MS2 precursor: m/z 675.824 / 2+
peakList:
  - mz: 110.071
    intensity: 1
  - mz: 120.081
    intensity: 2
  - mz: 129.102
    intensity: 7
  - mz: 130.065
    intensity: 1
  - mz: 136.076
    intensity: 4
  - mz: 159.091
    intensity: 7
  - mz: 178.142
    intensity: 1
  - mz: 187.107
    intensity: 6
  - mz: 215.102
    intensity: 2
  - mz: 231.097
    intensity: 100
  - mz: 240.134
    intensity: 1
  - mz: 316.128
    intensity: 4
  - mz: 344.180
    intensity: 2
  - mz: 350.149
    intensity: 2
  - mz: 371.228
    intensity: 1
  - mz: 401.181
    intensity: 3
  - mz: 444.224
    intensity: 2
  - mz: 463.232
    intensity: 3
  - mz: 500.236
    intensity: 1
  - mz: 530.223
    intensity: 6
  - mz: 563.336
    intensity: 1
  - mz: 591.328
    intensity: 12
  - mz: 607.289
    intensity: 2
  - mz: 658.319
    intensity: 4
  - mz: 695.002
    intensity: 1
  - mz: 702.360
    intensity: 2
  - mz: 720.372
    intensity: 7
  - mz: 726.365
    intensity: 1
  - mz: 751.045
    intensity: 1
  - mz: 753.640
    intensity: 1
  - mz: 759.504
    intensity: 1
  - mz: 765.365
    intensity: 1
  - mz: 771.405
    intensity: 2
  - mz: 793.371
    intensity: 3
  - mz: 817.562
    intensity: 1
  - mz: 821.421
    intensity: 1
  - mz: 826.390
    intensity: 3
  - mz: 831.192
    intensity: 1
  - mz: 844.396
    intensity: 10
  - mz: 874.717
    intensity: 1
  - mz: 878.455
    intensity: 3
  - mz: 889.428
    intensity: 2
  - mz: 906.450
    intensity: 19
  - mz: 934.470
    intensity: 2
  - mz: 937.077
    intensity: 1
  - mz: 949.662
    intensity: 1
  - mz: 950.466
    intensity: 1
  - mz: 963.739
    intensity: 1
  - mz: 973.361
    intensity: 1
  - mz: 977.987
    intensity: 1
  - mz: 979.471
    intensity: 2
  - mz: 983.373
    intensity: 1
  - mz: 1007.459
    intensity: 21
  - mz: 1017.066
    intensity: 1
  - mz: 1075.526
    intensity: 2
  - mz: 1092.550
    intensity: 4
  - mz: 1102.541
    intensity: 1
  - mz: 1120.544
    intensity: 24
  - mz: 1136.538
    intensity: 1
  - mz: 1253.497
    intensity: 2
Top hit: DVWEKWYIPD
Est. probability: 99%
Modifications: none
Molecular formula: C66H87N13O18
Theoretical neutral mass: 1349.6292 Da
Intensity explained: 74%
Protein match: Glycosyltransferase 8 domain-containing protein 1 (GLT8D1, Q68CQ7)
Species: Homo sapiens
Interpreted peaks:
231.10 → y2+
344.18 → y3+
821.42 → y6+
950.47 → y7+
1136.54 → y8+
215.10 → b2+
401.18 → b3+
530.22 → b4+
658.32 → b5+
844.40 → b6+
1007.46 → b7+
1120.54 → b8+
826.39 → b6-H2O+
1102.54 → b8-H2O+
187.11 → a2+
979.47 → a7+
1092.55 → a8+
316.13 → internal-WE
350.15 → internal-WY
444.22 → internal-WEK
463.23 → internal-WYI
591.33 → internal-KWYI
607.29 → internal-EKWY
136.08 → Imm-Y
159.09 → Imm-W

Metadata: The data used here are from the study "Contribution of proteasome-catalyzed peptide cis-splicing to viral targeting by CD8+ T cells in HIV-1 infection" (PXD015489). Species sampled: Homo sapiens. Enzyme field: none; sample not digested. The spectra were recorded on Orbitrap Fusion Lumos.